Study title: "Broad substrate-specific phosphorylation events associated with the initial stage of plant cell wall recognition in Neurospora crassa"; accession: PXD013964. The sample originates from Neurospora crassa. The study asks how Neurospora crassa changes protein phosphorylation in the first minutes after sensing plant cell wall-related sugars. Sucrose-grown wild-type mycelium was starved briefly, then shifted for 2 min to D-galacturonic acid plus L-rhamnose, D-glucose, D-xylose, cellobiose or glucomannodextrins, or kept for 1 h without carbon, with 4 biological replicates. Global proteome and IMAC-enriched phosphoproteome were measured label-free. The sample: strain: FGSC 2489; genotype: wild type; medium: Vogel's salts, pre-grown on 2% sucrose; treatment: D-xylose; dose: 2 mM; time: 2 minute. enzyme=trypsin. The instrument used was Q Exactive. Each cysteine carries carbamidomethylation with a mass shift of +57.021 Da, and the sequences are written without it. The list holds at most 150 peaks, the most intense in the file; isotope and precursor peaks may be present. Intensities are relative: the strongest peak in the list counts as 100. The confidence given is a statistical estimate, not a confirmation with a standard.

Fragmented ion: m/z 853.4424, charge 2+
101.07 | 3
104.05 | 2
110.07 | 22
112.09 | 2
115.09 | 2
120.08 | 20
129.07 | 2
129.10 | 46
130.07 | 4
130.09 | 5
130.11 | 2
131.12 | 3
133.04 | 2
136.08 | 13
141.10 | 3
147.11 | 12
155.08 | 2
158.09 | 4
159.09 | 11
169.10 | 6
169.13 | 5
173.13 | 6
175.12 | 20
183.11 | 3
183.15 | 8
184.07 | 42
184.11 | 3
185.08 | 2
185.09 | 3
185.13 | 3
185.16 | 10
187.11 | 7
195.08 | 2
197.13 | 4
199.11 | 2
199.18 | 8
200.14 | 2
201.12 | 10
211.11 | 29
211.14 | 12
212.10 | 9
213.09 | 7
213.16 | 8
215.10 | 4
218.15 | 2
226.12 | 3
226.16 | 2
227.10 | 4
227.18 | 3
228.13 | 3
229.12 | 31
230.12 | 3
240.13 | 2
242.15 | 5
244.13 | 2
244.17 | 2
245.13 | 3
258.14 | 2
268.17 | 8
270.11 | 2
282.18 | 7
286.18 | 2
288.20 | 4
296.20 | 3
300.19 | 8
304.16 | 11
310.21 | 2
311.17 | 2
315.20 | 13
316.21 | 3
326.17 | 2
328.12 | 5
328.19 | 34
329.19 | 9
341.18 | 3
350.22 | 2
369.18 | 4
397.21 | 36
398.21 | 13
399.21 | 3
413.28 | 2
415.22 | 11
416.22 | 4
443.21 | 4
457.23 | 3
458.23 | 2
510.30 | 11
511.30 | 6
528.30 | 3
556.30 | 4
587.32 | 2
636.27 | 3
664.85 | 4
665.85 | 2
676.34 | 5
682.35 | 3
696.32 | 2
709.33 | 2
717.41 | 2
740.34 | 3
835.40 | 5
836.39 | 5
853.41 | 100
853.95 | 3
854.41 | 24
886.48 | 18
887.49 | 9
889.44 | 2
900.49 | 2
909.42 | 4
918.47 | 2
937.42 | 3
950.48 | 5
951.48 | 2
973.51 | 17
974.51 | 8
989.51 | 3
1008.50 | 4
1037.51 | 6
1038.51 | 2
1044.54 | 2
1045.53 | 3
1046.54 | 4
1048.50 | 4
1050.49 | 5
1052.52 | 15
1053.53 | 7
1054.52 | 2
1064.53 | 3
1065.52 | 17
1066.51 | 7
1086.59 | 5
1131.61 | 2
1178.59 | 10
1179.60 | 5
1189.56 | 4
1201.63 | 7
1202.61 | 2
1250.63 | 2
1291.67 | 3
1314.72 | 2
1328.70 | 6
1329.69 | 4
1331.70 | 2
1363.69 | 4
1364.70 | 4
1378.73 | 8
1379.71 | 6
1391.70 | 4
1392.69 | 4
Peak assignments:
m/z 328.19: b3+
m/z 229.12: b2+
m/z 211.11: b2-H2O+
m/z 120.08: imm(F)
m/z 175.12: y1+
m/z 886.48: y8-CH4SO+
m/z 973.51: y9-CH4SO+
m/z 201.12: a2+
m/z 329.19: b3+ 13C
m/z 887.49: y8-CH4SO+ 13C
m/z 1378.73: y12+
m/z 974.51: y9-CH4SO+ 13C
m/z 300.19: a3+
m/z 1201.63: y11-CH4SO+
m/z 1037.51: y9+
m/z 950.48: y8+
m/z 836.39: y7-NH3+
m/z 835.40: y7-H2O+
m/z 676.34: y6-CH4SO+
m/z 443.21: int. DVLD
m/z 556.30: b5+
m/z 158.09: y1-NH3+
m/z 230.12: b2+ 13C
m/z 528.30: a5+
m/z 740.34: y6+
m/z 112.09: imm(R-NH3)
m/z 951.48: y8+ 13C
m/z 104.05: imm(M)
m/z 458.23: y4-CH4SO+
Interpretation: LDVLDISPIFAEAM[Oxidation]R
Match confidence: 98%
Molecular formula: C76H124N18O24S
Calculated monoisotopic mass: 1704.8757 Da
Error: -3.2 ppm
Explained intensity: 27%
Bonds covered: 7 of 14
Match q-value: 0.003
Taxon: Neurospora crassa
Measured neutral mass: 1704.870 Da
Order not shown by the fragments: L1-D2, L4-D5, P8-I9, F10-M14